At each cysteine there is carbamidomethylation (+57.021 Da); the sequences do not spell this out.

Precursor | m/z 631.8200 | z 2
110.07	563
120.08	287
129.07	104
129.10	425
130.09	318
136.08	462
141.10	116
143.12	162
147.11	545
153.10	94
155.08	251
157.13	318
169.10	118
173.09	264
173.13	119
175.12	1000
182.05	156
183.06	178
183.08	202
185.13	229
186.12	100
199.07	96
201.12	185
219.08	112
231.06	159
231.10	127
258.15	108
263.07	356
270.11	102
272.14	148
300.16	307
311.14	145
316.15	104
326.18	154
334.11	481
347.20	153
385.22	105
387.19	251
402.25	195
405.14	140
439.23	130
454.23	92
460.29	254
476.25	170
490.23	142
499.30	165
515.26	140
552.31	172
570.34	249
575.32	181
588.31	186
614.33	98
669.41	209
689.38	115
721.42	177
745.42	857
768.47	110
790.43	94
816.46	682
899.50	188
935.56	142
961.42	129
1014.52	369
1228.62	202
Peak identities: 175.12 = y1; 347.20 = y3; 476.25 = y4; 575.32 = y5; 745.42 = y7; 816.46 = y8; 185.13 = b2; 300.16 = b3; 899.50 = y9-64; 1014.52 = y10-64; 454.23 = b5-64; 157.13 = a2; 334.11 = internal ADM(ox); 387.19 = internal GVET; 405.14 = internal ADM(ox)A
ID: LADM(ox)AIGVETAR, probability 0.90
PTMs: oxidation on M4
Elemental formula: C52H91N15O19S
Calculated mass: 1261.6336 Da
Precursor mass error: -6.5 ppm
Backbone bonds with an ion: 8 of 11
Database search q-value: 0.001

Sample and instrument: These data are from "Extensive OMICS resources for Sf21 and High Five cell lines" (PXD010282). Species listed for the study: Spodoptera frugiperda and Trichoplusia ni. Protease: trypsin. Peaks come from MaxQuant's processed lists, in which most multiply charged fragments are given as 1+.